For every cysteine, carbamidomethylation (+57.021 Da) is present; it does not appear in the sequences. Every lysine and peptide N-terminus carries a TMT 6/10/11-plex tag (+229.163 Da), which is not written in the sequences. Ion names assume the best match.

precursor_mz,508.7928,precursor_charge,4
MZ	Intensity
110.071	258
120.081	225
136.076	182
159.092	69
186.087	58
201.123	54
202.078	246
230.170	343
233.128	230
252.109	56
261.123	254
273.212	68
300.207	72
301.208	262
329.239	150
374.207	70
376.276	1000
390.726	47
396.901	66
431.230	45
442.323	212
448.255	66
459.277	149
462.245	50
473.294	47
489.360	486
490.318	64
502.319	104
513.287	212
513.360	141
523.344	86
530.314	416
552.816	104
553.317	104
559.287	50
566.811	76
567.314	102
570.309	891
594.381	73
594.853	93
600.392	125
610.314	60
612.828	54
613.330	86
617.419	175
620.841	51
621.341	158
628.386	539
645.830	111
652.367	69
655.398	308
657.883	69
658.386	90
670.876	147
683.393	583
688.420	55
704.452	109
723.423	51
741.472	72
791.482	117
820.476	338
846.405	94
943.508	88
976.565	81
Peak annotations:
y1 +K	376.276
y2 +L	489.360
y3 +Q	617.419
y4 +S	704.452
y5 +S	791.482
y7 +GQ	976.565
b1 +A	301.208
b3 +PD	513.287
b4 +G	570.309
b5 +L	683.393
b7 +PY	943.508
y3-NH3	600.392
a1	273.212
a5	655.398
int. GQ	186.087
int. PY-CO	233.128
int. PY	261.123
int. LPY	374.207
int. GLPY	431.230
int. PYLGQ	559.287
imm Y	136.076
whole tag	230.170
Top hit: APDGLPYLGQSSQLK (very high)
Modifications: only the fixed ones
Mass error: +0.7 ppm
Precursor neutral mass: 2031.142 Da

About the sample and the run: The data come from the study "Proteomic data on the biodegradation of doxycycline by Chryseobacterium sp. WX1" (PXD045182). The sample under study is from Chryseobacterium sp. P567. Recorded for this sample: strain: WX1; material: cells; time: 24 h; medium: doxycycline degradation medium. Protein digestion was performed with trypsin. MS2 spectra: HCD, acquired on Orbitrap Exploris 480.